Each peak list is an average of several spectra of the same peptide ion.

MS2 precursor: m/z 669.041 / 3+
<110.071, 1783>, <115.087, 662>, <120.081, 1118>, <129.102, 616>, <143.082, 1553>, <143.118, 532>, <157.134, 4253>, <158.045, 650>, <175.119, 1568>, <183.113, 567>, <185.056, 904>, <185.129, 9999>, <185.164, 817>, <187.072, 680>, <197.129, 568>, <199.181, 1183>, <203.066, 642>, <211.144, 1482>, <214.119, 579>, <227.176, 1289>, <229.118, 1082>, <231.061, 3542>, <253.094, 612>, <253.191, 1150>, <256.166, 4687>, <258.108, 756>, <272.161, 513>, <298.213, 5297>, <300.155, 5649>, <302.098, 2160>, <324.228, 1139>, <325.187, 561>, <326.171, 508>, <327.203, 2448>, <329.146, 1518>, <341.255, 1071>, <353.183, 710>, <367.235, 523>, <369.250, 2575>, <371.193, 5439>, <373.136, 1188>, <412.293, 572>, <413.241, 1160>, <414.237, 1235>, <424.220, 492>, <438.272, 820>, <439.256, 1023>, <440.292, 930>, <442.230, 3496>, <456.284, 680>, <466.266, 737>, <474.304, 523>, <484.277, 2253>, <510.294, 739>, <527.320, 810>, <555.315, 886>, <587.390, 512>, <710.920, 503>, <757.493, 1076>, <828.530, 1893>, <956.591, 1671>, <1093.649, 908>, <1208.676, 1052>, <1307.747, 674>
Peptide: N(+0.98)DAAVLLVDHQAGLLSLVR
Reliability: near certain, 99%
Mods: deamidation on N1
Chemical formula: C88H149N25O28
Calculated monoisotopic mass: 2004.1004 Da
Matched intensity: 21%
Protein match: Probable hydrolase YcaC (ycaC, P21367)
Position in protein: 11-29
Species: Escherichia coli
Order not fixed by the main ion series: N1-D2, V5-L6, G13-L14, S16-V18
Fragment ions:
ion	m/z
b2	231.061
b3	302.098
y8	828.530
immonium H	110.071
y9	956.591
y1	175.119
b4	373.136
y7	757.493
y11	1208.676
y10	1093.649
DAA internal	258.108
y12	1307.747
a2	203.066
y4	474.304
y5	587.390
y13^2	710.920

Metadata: The sample is from Escherichia coli. Fragmentation was done with HCD.